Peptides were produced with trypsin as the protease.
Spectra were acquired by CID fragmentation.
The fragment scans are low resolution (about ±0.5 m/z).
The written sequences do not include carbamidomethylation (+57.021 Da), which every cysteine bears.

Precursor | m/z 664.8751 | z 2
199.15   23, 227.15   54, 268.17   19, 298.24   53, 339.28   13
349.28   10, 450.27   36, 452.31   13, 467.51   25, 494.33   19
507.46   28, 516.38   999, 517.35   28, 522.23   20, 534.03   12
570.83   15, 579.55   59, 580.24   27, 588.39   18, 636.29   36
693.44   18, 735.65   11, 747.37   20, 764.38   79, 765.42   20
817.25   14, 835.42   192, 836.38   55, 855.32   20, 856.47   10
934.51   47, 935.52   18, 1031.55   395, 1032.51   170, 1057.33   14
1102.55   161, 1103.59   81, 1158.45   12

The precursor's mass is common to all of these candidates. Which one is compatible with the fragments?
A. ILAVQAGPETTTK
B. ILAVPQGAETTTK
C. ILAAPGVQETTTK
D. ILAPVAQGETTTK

D, namely ILAPVAQGETTTK.

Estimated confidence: 99%
Fragment annotation:
m/z 450.27: y4+
m/z 636.29: y6+
m/z 764.38: y7+
m/z 835.42: y8+
m/z 934.51: y9+
m/z 1031.55: y10+
m/z 516.38: y10++
m/z 1102.55: y11+
m/z 227.15: b2+
m/z 298.24: b3+
m/z 494.33: b5+
m/z 693.44: b7+
m/z 507.46: y10-H2O++
m/z 199.15: a2+
m/z 765.42: y7+ M+1
m/z 836.38: y8+ M+1
m/z 935.52: y9+ M+1
m/z 1032.51: y10+ M+1
m/z 1103.59: y11+ M+1